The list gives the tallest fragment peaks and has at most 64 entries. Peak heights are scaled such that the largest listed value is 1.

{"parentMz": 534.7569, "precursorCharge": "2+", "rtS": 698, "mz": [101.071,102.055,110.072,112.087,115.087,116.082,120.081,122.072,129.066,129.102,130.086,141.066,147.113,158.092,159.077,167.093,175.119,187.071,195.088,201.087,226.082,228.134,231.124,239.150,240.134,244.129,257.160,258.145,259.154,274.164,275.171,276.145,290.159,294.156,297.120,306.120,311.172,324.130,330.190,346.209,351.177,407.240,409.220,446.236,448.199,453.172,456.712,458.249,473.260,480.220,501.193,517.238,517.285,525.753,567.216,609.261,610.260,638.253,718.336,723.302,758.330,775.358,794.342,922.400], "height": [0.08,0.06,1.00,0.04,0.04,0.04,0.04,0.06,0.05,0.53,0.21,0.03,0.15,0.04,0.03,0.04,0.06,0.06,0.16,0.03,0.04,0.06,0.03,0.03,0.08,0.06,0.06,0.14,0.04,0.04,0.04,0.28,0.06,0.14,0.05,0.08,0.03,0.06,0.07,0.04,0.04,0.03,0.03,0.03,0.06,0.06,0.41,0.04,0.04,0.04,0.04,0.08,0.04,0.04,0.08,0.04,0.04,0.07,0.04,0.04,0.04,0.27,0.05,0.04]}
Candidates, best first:
1. GVHGEENAQK (99%)
Modified residues: none
Precursor error: -0.3 ppm
Share of listed intensity explained: 74%
Backbone bonds with an ion: 8 of 9
Protein match: Large ribosomal subunit protein eL24 (bma-rpl-24.1, A0A1P6BLT2)
Position in protein: 62-71
Species: Brugia malayi
Neutral mass: 1067.499 Da
Residues the ladder does not order: G1-V2
Peak identities: 147.113 -> y1+; 275.171 -> y2+; 346.209 -> y3+; 718.336 -> y6+; 775.358 -> y7+; 456.712 -> y8++; 294.156 -> b3+; 351.177 -> b4+; 480.220 -> b5+; 609.261 -> b6+; 723.302 -> b7+; 794.342 -> b8+; 922.400 -> b9+; 130.086 -> y1-NH3+; 257.160 -> y2-H2O+; 258.145 -> y2-NH3+; 758.330 -> y7-NH3+; 448.199 -> y8-NH3++; 276.145 -> b3-H2O+; 129.102 -> a2+; 525.753 -> prec-H2O++; 159.077 -> GE-CO internal; 167.093 -> HG-CO internal; 187.071 -> GE internal; 195.088 -> HG internal; 306.120 -> HGE-H2O internal; 324.130 -> HGE internal; 453.172 -> HGEE internal; 101.071 -> imm(Q); 102.055 -> imm(E); 110.072 -> imm(H)

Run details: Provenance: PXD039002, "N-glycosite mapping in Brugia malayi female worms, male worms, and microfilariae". The sample was sourced from Brugia malayi. The sample: material: microfilariae; time: microfilariae; treatment: PNGase F deglycosylation in 18O water; extract: total tryptic peptides (no enrichment). Digestion of the proteins employed trypsin. Acquisition: HCD on Q Exactive.